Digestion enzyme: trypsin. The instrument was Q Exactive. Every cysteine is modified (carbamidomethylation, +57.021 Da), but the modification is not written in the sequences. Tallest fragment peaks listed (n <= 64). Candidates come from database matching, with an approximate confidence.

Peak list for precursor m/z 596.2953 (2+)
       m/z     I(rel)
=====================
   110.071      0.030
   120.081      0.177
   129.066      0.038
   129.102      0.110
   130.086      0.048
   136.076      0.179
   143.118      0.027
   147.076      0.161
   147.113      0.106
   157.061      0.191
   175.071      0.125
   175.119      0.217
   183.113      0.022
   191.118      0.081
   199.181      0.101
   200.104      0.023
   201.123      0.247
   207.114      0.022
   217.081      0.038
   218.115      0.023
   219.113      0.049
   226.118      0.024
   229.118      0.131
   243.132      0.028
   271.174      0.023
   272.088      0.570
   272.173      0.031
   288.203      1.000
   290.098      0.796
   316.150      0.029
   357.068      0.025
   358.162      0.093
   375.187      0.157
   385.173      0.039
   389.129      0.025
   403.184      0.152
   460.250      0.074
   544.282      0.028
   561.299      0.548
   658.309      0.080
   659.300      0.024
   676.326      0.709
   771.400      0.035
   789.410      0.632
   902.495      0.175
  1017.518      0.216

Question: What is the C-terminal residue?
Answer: R, arginine.

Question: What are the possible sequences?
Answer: SSDLLDTGDIR
Confidence: very high, 99%

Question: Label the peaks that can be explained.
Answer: 175.119: y1 +R; 288.203: y2 +I; 460.250: y4 +GD; 561.299: y5 +T; 676.326: y6 +D; 789.410: y7 +L; 902.495: y8 +L; 1017.518: y9 +D; 175.071: b2 +SS; 290.098: b3 +D; 403.184: b4 +L; 271.174: y2-NH3; 658.309: y6-H2O; 659.300: y6-NH3; 771.400: y7-H2O; 157.061: b2-H2O; 272.088: b3-H2O; 385.173: b4-H2O; 147.076: a2; 375.187: a4; 201.123: internal DL-CO; 217.081: internal DT; 229.118: internal DL; 316.150: internal SDL; 389.129: internal DTGD

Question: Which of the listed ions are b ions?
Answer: b2, b3 and b4.

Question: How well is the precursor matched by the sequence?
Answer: Against the calculated m/z of 596.2962, the error is -1.6 ppm.

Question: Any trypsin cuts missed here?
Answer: Missed cleavages: none.

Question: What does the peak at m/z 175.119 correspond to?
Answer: The signal at m/z 175.119 corresponds to y1, namely the last residue (R), charge 1+.